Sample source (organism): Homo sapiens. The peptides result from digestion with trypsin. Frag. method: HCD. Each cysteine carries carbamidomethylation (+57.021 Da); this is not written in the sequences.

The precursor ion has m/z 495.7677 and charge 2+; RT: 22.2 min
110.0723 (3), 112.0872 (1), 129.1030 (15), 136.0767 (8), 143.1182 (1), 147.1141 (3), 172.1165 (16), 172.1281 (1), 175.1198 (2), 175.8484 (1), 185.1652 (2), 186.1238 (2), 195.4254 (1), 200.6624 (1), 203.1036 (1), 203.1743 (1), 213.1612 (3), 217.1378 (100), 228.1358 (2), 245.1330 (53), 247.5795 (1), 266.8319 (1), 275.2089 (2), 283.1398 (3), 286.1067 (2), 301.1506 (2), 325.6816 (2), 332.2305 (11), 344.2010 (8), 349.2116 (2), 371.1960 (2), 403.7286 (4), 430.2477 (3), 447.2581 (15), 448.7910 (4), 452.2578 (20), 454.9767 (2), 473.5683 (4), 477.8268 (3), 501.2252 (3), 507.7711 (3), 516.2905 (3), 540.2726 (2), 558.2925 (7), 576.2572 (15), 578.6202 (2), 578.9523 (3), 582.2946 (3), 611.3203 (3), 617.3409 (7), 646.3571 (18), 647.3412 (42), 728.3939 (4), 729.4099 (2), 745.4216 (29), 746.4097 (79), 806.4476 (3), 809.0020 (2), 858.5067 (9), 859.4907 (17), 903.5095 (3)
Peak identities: y1+ +K (147.11), y2+ +K (275.21), y3+ +G (332.23), y4+ +N[+0.9840] (447.26), y6+ +AE (647.34), y7+ +V (746.41), y8+ +L (859.49), y8++ (430.25), b2+ +ML (245.13), b3+ +V (344.20), y1-H2O+ (129.10), y5-H2O+ (558.29), y7-H2O+ (728.39), a2+ (217.14), LV-CO internal (185.17), GK internal (186.12), LV internal (213.16), N[+0.9840]GK internal (301.15)
Call: MLVAEN[+0.9840]GKK - confident
Elemental formula: C42H75N11O14S; Calculated mass: 989.5216 Da; Mass error: -0.7 ppm; Bonds covered: 7 of 8; Protein's organism: Homo sapiens; Residues whose order the peaks leave open: A4-E5